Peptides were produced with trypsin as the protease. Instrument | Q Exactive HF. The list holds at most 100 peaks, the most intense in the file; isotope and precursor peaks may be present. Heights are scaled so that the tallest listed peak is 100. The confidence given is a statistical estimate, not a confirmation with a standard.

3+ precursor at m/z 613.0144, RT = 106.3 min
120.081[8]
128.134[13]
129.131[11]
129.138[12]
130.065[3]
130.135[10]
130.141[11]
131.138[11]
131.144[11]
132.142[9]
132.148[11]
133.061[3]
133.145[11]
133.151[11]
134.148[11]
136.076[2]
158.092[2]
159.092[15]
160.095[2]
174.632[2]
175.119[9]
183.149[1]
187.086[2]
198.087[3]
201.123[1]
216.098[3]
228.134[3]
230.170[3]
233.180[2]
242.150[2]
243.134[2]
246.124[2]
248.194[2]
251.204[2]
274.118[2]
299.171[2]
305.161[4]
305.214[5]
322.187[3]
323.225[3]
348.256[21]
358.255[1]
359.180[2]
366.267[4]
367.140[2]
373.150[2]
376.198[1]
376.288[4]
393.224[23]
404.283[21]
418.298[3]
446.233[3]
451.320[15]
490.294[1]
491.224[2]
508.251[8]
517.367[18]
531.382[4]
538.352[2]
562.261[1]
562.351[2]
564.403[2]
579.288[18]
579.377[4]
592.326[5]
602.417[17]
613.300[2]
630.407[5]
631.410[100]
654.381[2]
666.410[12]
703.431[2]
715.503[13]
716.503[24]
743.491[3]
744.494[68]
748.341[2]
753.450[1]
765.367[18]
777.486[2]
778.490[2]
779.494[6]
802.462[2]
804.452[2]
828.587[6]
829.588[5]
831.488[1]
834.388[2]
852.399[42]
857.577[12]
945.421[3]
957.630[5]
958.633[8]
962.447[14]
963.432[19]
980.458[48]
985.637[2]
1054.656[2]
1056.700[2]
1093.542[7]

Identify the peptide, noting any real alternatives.
[TMTpro]-VLNLIQSWADAFR - 99%

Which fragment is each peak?
y1 175.119; y2 322.187; y3 393.224; y4 508.251; y5 579.288; y6 765.367; y7 852.399; y8 980.458; y9 1093.542; b1 404.283; b2 517.367; b3 631.410; b4 744.494; b5 857.577; b6 985.637; y1-NH3 158.092; y2-NH3 305.161; y3-NH3 376.198; y4-NH3 491.224; y5-NH3 562.261; y6-NH3 748.341; y7-H2O 834.388; y8-H2O 962.447; y8-NH3 963.432; b7-H2O 1054.656; a1 376.288; a4 716.503; a5 829.588; internal-QS-H2O 198.087; internal-QS 216.098; internal-LN 228.134; internal-IQ 242.150; internal-SW-CO 246.124; internal-SW 274.118; internal-WAD 373.150; imm. F 120.081; imm. W 159.092; intact tag 305.214; reporter 128.134; reporter 129.131; reporter 129.138; reporter 130.135; reporter 130.141; reporter 131.138; reporter 131.144; reporter 132.142; reporter 132.148; reporter 133.145; reporter 133.151; reporter 134.148; imm. W 13C 160.095